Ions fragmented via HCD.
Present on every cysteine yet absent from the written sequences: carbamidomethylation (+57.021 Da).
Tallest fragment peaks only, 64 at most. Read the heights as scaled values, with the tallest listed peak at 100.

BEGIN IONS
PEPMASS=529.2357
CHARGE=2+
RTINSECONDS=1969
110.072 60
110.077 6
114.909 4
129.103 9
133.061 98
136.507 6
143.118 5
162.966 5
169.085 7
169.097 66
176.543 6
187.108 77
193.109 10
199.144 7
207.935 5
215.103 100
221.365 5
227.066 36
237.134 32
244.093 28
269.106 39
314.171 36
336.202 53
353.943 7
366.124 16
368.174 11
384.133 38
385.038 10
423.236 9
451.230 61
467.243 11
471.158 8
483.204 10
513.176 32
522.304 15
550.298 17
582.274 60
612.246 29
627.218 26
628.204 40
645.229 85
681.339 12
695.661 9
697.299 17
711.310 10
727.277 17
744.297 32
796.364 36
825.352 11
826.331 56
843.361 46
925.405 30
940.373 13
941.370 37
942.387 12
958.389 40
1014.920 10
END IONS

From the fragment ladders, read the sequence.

The precursor has m/z 529.2357 and charge 2+, which gives a neutral mass of 1056.457 Da.

y ladder (C-terminus first), start = water + proton (19.018):
y1 133.061: +114.043 = N
y? 645.229: +512.168 = a gap that this step does not resolve
y? 744.297: +99.068 = V
y? 843.361: +99.064 = V
y? 958.389: +115.028 = D
Remainder from the last y ion to MH+: 99.08 = V

b ladder, read from the N-terminal end, beginning with a proton (1.007):
b2 215.103: +214.096 = maybe D + V; order not shown
b3 314.171: +99.068 = V
b5 550.298: +236.127 = maybe H + V; order not shown
b6 681.339: +131.041 = M
b7 796.364: +115.025 = D
b8 925.405: +129.041 = E
End of the b ladder to MH+ - H2O: 114.05 = N

b 550.298 plus y 645.229 differs from the neutral mass plus two protons by 137.06 = H

For the matched peptide, VDVVHMDEN, the calculated mass is 1056.455 Da.

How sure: very strong, 99%
Matched peaks: 110.072 imm. H; 133.061 y1; 187.108 a2; 199.144 int(VV); 215.103 b2; 237.134 int(VH); 244.093 y2-H2O; 269.106 int(HM); 314.171 b3; 336.202 int(VVH); 368.174 int(VHM); 384.133 int(HMD); 451.230 int(DVVH); 467.243 int(VVHM); 483.204 int(VHMD); 513.176 int(HMDE); 522.304 a5; 550.298 b5; 627.218 y5-H2O; 628.204 y5-NH3; 645.229 y5; 681.339 b6; 727.277 y6-NH3; 744.297 y6; 796.364 b7; 825.352 y7-H2O; 843.361 y7; 925.405 b8; 941.370 y8-NH3; 958.389 y8